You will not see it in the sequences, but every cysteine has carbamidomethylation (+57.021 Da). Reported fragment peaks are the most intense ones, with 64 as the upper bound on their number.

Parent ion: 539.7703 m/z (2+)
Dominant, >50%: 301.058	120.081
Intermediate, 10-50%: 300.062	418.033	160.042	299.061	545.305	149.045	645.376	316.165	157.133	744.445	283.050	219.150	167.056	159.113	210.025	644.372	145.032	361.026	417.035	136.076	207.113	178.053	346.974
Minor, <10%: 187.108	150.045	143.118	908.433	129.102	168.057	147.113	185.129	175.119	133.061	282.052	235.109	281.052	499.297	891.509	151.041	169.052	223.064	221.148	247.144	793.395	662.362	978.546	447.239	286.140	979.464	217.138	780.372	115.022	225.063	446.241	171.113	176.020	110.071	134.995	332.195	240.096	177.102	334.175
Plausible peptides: {"VADMYPNLR": 0.90}
Formula: C47H75N13O14S; Monoisotopic mass: 1077.5277 Da; Precursor mass error: -1.5 ppm; Measured neutral mass: 1077.526 Da
Peak annotations: immonium Y 136.076 | a2 143.118 | y7 908.433 | y1 175.119 | y4 499.297 | y6 793.395 | y5 662.362 | b3 286.140 | y8 979.464 | b2 171.113

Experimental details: Protein cleavage by trypsin. Acquired on Orbitrap Fusion. The peak lists were processed by MaxQuant, which moves fragments of known charge to their 1+ m/z.